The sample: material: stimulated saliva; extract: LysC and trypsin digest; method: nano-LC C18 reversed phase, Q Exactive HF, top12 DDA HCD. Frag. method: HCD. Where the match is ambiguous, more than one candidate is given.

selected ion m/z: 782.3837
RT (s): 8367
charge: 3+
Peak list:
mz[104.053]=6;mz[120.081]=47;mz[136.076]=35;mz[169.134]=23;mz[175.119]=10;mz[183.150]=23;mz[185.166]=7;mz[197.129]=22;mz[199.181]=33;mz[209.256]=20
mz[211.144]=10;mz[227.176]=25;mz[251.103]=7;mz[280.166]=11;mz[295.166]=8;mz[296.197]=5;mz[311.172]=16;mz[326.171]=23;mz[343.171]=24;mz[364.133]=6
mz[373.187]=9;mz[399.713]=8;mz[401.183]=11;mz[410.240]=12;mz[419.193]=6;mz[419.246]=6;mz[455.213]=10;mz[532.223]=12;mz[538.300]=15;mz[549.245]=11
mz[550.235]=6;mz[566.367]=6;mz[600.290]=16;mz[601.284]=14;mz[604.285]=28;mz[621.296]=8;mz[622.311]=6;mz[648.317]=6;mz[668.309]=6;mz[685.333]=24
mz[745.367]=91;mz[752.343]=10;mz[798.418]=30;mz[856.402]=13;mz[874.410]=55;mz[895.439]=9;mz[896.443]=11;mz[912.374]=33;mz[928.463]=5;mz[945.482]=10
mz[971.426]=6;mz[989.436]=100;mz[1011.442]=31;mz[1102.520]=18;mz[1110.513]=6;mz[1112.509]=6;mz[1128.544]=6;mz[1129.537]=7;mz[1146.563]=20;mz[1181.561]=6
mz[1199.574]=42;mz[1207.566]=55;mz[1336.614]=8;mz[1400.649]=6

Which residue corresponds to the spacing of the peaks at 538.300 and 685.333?
They sit 147.033 apart, and that matches methionine (M) with oxidation (residue mass 147.035).

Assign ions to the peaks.
mz,ion
549.25,y_4
648.32,y_5 +V
745.37,y_6 +P
373.19,y_6²⁺
874.41,y_7 +E
989.44,y_8 +D
1102.52,y_9 +L
1199.57,y_10 +P
600.29,y_10²⁺
1400.65,y_12 +SN
197.13,b_2 +PV
311.17,b_3 +N
410.24,b_4 +V
538.30,b_5 +Q
685.33,b_6 +M(+15.99)
798.42,b_7 +L
945.48,b_8 +F
1146.56,b_10 +SN
532.22,y_4-NH3
856.40,y_7-H2O
971.43,y_8-H2O
1181.56,y_10-H2O
668.31,b_6-NH3
928.46,b_8-NH3
1128.54,b_10-H2O
1129.54,b_10-NH3
169.13,a_2
183.15,internal PL-CO
211.14,internal PL
326.17,internal PLD
455.21,internal PLDE
104.05,immonium M
120.08,immonium F

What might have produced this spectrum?
PVNVQM(+15.99)LFSNPLDEPVRDC(+57.02)V [confident]

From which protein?
Protein-glutamine gamma-glutamyltransferase E (TGM3, Q08188), residues 610 to 629.

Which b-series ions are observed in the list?
b2, b3, b4, b5, b6, b7, b8 and b10.

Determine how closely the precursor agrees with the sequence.
Since the calculated m/z is 782.3803, the error works out to +4.3 ppm.

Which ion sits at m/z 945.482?
Peak at m/z 945.482, assigned b_8: the first 8 residues (PVNVQMLF), charge 1+.